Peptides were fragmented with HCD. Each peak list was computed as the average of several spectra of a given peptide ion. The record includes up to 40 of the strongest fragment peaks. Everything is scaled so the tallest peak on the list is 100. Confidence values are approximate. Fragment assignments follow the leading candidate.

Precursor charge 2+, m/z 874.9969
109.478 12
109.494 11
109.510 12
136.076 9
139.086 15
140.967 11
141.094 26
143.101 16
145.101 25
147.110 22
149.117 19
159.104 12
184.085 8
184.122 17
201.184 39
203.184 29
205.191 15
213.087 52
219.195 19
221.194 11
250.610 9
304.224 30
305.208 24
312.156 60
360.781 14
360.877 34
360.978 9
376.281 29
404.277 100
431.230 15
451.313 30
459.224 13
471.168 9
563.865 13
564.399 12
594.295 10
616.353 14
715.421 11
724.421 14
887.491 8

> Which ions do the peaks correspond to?
451.313 -> y1 +K[+304.2054], 564.399 -> y2 +L, 724.421 -> y3 +C[+57.0215], 887.491 -> y4 +Y, 404.277 -> b1 +[+304.2054]-V, 616.353 -> b3 +PD, 715.421 -> b4 +V, 376.281 -> a1, 312.156 -> PDV internal, 459.224 -> PDVF internal, 471.168 -> FYC[+57.0215] internal, 136.076 -> immonium Y, 305.208 -> whole tag

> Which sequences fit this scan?
#1 [+304.2054]-VPDVFYC[+57.0215]LK[+304.2054] [confident]